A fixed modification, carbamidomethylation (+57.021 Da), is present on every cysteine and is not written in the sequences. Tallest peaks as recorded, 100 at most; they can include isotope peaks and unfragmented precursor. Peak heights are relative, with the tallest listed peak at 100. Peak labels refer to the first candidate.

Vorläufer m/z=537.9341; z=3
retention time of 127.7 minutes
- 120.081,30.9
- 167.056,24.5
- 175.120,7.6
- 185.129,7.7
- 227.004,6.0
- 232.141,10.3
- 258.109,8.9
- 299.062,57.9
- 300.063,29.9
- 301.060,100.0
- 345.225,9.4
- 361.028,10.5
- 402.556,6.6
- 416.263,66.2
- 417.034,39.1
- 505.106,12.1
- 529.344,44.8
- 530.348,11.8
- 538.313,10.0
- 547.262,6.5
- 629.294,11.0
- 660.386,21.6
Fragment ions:
- 175.120: y1
- 232.141: y2
- 345.225: y3
- 416.263: y4
- 529.344: y5
- 660.386: y6
- 258.109: b3-H2O
- 185.129: internal LA
- 120.081: imm(F)
- 530.348: y5 iso1
Assignment: SSTPSVFDMMLALGR [fairly high]
Molecular formula: C69H114N18O22S2
Mass error: +0.5 ppm
Intensity explained: 41%
Backbone bonds with an ion: 6 of 14
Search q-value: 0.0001
Source protein: Glutamate--tRNA ligase 2 (gltX2, A1B8E0)
Measured neutral mass: 1610.780 Da
Order not shown by the fragments: S1-M9

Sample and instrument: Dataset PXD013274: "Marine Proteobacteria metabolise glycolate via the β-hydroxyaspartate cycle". The biological source of the sample is Paracoccus denitrificans PD1222. The sample: strain: PD1222; material: cells; time: mid-exponential phase; extract: SDS lysate, tryptic peptides (SP3). Proteins were digested with trypsin. Data were collected on Q Exactive.